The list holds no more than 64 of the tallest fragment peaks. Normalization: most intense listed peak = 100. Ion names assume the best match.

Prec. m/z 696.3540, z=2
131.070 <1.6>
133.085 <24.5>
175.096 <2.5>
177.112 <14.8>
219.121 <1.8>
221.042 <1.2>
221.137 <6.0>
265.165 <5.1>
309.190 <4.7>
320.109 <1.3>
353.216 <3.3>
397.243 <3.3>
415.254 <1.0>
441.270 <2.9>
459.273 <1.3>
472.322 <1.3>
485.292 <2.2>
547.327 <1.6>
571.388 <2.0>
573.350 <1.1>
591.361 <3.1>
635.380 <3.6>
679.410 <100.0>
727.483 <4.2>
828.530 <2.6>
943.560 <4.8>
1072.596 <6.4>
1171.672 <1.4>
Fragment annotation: y4 (472.32), y5 +V (571.39), y7 +GV (727.48), y8 +T (828.53), y9 +D (943.56), y10 +E (1072.60), y11 +V (1171.67), b2 +C(+45.99)A (221.04), b3 +V (320.11)
Ranked matches: {"C(+45.99)AVEDTGVVLALR": "90%"}
Mods: methylthio (MMTS) blocking on C1
Backbone bonds with an ion: 7 of 12
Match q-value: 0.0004
Taxon: Trypanosoma brucei
Measured neutral mass: 1390.693 Da

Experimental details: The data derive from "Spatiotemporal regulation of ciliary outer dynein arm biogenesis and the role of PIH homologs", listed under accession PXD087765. Sampled organism(s): Trypanosoma brucei. YFP-IC1 captured on GFP-Trap beads (BioID2 baits on streptavidin beads); on-bead TCEP reduction, MMTS alkylation, overnight trypsin digestion, desalting; LC-MS/MS on TripleTOF 5600. Recorded for this sample: genotype: PIH1D1 RNAi knockdown. Enzymatic digestion was performed using trypsin. Instrument used: TripleTOF 5600.